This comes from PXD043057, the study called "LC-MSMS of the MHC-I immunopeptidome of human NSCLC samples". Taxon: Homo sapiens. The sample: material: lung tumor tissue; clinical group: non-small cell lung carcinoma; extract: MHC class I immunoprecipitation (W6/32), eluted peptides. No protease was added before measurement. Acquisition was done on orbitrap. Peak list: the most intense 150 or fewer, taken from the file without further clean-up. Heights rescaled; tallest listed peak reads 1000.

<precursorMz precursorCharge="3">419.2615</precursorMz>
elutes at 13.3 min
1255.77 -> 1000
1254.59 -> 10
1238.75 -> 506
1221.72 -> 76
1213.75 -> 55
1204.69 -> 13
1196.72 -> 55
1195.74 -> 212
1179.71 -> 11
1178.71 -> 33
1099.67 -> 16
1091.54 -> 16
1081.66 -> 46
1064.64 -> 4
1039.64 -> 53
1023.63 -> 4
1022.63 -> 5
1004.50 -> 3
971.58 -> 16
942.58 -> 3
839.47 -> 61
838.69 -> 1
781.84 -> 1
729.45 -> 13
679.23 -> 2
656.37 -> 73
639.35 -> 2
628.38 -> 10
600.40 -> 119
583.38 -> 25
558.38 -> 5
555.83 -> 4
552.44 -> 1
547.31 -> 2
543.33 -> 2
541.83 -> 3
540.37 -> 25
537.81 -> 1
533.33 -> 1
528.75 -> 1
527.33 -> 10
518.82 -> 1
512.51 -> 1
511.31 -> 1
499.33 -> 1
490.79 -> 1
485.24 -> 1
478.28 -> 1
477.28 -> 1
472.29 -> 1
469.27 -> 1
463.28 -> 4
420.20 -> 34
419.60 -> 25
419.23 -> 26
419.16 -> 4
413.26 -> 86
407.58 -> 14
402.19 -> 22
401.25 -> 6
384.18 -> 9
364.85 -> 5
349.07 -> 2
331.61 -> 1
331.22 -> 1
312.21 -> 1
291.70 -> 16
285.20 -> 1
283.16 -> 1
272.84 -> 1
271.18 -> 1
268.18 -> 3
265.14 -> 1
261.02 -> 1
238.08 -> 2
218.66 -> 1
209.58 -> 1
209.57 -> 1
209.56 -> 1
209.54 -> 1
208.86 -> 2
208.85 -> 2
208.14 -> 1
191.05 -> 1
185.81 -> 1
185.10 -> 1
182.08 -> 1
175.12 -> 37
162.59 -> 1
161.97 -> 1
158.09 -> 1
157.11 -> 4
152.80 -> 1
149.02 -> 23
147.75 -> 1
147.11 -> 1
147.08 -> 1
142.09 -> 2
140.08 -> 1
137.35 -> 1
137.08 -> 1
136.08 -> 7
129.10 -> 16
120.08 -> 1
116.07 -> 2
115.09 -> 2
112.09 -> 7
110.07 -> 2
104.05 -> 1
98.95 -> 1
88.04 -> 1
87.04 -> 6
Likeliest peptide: KRLEELRRR
Conf.: confident
Other candidates: n/a
Modifications: none | Share of listed intensity explained: 50% | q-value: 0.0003 | From protein: Caldesmon (CALD1, Q05682) | Position in protein: 534-542
What each peak is:
| m/z | ion |
|---|---|
| 112.09 | imm. R-NH3 |
| 157.11 | y1-H2O |
| 158.09 | y1-NH3 |
| 175.12 | y1 |
| 268.18 | b2-NH3 |
| 285.20 | b2 |
| 331.22 | y2 |
| 413.26 | prec-H2O^3 |
| 463.28 | b7^2 |
| 499.33 | a4 |
| 527.33 | b4 |
| 555.83 | y8-NH3^2 |
| 583.38 | y4-NH3 |
| 600.40 | y4 |
| 628.38 | a5 |
| 639.35 | b5-NH3 |
| 656.37 | b5 |
| 729.45 | y5 |
| 971.58 | y7 |
| 1081.66 | b8 |
| 1255.77 | prec |